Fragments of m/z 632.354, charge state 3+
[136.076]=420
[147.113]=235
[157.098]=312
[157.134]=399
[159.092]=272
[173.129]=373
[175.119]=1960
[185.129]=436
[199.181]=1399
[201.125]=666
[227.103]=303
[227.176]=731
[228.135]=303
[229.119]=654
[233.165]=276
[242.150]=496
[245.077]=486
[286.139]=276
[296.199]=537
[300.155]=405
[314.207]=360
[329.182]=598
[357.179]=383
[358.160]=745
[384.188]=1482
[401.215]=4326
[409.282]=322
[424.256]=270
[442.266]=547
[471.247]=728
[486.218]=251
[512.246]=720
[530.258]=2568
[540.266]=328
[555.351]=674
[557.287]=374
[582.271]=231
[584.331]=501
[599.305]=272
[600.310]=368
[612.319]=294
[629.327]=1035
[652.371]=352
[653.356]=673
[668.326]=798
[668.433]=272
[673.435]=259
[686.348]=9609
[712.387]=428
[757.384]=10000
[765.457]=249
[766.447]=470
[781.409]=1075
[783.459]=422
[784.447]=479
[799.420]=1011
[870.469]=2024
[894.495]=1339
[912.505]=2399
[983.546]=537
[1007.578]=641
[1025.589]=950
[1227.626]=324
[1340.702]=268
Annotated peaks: int GV 157.098, int IA-CO 157.134, int LS-CO 173.129, y(1) 175.119, int IA 185.129, a(2) 199.181, int LS 201.125, int EP 227.103, b(2) 227.176, int AGV 228.135, int LD 229.119, int LQ 242.150, int DE 245.077, int GVE 286.139, b(3)-H2O 296.199, b(3) 314.207, int SLQ 329.182, int QLD 357.179, int LDE 358.160, y(3)-NH3 384.188, y(3) 401.215, b(4)-H2O 409.282, int LSLQ 442.266, int LDEL 471.247, int QLDE 486.218, y(4)-H2O 512.246, y(4) 530.258, b(5) 555.351, y(5) 629.327, b(6) 668.433, y(6) 686.348, y(7) 757.384, b(7)-H2O 765.457, b(7) 783.459, y(8) 870.469, b(8)-H2O 894.495, b(8) 912.505, y(9) 983.546, b(9)-H2O 1007.578, b(9) 1025.589, y(11) 1227.626, y(12) 1340.702
Best match: LLSLQLDELIAGVEPER
Probability: 99%
Modified residues: none | Intensity explained: 84% | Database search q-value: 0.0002 | From protein: DNA integrity scanning protein DisA (disA, A0ABY3Z5Z6) | Location: 208-224 | Species: Streptomyces rimosus | Order not shown by the fragments: L4-Q5, P15-E16

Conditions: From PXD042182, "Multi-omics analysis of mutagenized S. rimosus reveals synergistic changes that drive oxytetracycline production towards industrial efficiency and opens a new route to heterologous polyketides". Species sampled: Streptomyces rimosus subsp. rimosus. Proteins were cut into peptides with trypsin. Analysis was carried out on Q Exactive HF. The software merged each recognised isotope cluster into one peak at charge 1.